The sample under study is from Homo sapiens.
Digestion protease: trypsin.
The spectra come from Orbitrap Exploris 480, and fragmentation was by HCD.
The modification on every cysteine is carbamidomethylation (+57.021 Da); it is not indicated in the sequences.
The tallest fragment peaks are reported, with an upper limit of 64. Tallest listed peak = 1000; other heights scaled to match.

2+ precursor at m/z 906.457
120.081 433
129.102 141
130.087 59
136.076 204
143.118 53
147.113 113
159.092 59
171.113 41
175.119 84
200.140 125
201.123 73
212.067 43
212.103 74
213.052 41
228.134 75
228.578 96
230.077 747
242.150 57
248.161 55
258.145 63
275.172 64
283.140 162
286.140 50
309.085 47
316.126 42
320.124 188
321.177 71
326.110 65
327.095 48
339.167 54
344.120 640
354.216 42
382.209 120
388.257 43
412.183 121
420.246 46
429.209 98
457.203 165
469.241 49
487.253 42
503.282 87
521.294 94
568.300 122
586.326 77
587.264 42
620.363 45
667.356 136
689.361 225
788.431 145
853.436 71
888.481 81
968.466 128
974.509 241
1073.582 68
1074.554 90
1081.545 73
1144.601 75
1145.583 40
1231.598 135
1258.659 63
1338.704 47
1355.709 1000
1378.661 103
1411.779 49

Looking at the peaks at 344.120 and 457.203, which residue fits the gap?
Peak-to-peak difference 113.083; matches leucine or isoleucine (L/I), residue mass 113.084.

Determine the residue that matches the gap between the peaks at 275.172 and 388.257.
The spacing of 113.085 matches leucine or isoleucine (L/I), whose residue mass is 113.084.

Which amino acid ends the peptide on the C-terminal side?
Residue: lysine (K).

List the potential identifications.
NDNIPNAVWVWDIQK
Assignment confidence: 99%
Close rivals: nothing close

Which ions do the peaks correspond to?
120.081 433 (?)
129.102 141 (y(1)-H2O)
130.087 59 (y(1)-NH3)
136.076 204 (?)
143.118 53 (internal AV-CO)
147.113 113 (y(1))
159.092 59 (imm W)
171.113 41 (internal AV)
175.119 84 (?)
200.140 125 (internal NI-CO)
201.123 73 (?)
212.067 43 (b(2)-H2O)
212.103 74 (internal PN)
213.052 41 (b(2)-NH3)
228.134 75 (internal NI)
228.578 96 (?)
230.077 747 (b(2))
242.150 57 (internal IQ)
248.161 55 (?)
258.145 63 (y(2)-NH3)
275.172 64 (y(2))
283.140 162 (internal PNA)
286.140 50 (?)
309.085 47 (?)
316.126 42 (a(3))
320.124 188 (?)
321.177 71 (?)
326.110 65 (b(3)-H2O)
327.095 48 (b(3)-NH3)
339.167 54 (?)
344.120 640 (b(3))
354.216 42 (?)
382.209 120 (internal PNAV)
388.257 43 (y(3))
412.183 121 (?)
420.246 46 (?)
429.209 98 (a(4))
457.203 165 (b(4))
469.241 49 (?)
487.253 42 (?)
503.282 87 (y(4))
521.294 94 (?)
568.300 122 (?)
586.326 77 (?)
587.264 42 (internal WVWD)
620.363 45 (?)
667.356 136 (internal PNAVWV)
689.361 225 (y(5))
788.431 145 (y(6))
853.436 71 (?)
888.481 81 (?)
968.466 128 (?)
974.509 241 (y(7))
1073.582 68 (y(8))
1074.554 90 (?)
1081.545 73 (?)
1144.601 75 (?)
1145.583 40 (?)
1231.598 135 (?)
1258.659 63 (y(10))
1338.704 47 (?)
1355.709 1000 (y(11))
1378.661 103 (?)
1411.779 49 (?)

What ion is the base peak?
For m/z 1355.709, the assignment is y(11): the last 11 residues (PNAVWVWDIQK), charge 1+.